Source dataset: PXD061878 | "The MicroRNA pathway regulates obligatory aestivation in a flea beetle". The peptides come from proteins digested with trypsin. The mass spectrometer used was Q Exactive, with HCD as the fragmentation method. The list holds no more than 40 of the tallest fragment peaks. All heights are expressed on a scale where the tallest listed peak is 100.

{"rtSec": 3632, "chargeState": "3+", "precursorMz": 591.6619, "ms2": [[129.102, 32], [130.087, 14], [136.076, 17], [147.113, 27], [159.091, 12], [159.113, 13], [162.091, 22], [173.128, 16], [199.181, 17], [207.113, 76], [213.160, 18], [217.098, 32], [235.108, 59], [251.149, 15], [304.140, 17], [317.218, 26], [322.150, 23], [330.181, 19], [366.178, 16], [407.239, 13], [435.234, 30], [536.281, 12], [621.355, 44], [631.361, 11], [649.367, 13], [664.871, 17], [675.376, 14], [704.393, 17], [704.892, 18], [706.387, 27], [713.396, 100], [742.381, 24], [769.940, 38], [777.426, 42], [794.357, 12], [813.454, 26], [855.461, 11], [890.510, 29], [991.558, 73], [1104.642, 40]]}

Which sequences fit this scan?
FSLPSHLTLANFQGLK
Confidence: almost certain

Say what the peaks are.
129.10 is y1-18, 130.09 is y1-17, 147.11 is y1, 159.11 is y3^2, 207.11 is a2, 217.10 is b2-18, 235.11 is b2, 251.15 is int HL, 304.14 is int PSH-18, 317.22 is y3, 322.15 is int PSH, 330.18 is b3-18, 435.23 is int LPSH, 536.28 is int PSHLT, 621.36 is y11^2, 649.37 is int PSHLTL, 664.87 is y12^2, 704.39 is y13-18^2, 704.89 is y13-18^2 M+1, 706.39 is y6, 713.40 is y13^2, 769.94 is y14^2, 777.43 is y7, 813.45 is y15^2, 890.51 is y8, 991.56 is y9, 1104.64 is y10

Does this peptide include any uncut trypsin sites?
No missed cleavages.